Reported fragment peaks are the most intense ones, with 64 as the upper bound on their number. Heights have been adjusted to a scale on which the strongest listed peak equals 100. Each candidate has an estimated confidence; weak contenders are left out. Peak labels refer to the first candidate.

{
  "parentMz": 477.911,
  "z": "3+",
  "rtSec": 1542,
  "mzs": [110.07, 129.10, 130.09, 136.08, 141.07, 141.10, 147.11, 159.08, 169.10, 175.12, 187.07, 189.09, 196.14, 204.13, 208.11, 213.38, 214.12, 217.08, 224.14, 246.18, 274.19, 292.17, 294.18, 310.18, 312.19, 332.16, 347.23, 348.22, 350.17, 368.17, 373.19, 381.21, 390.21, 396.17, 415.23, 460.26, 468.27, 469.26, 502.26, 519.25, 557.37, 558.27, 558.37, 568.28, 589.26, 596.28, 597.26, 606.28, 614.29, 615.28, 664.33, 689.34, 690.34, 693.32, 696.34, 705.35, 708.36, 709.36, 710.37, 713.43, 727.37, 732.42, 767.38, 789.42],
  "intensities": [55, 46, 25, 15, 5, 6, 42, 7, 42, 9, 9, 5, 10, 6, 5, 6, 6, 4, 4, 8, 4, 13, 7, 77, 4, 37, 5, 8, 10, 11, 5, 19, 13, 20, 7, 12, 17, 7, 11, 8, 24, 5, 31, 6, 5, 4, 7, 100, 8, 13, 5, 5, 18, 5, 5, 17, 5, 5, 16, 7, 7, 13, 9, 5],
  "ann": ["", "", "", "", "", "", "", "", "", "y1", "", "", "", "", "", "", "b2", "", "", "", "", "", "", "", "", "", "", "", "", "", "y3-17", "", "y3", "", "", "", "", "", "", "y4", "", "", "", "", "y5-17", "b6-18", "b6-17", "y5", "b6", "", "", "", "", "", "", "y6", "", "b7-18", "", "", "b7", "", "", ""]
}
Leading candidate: VNTQGNLVSENTR
Chance of being right: 0.99
Lower-ranked matches: none close
Matched intensity: 21% | Cleavages seen: 7 of 12 | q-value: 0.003 | Neutral mass: 1430.711 Da | Stretches of unproven order: V1-N2, T3-N6, N11-T12

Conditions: The sample was obtained from Maribacter sp. MAR_2009_72. Sample conditions: strain: MAR_2009_72 (DSM 29384); material: cells; medium: HaHa_100V with 0.3 g/L casamino acids; treatment: galactose; dose: 2 g/L; time: harvest at OD600 0.25. Digestion enzyme: trypsin. MS2 spectra: HCD, acquired on Q Exactive HF.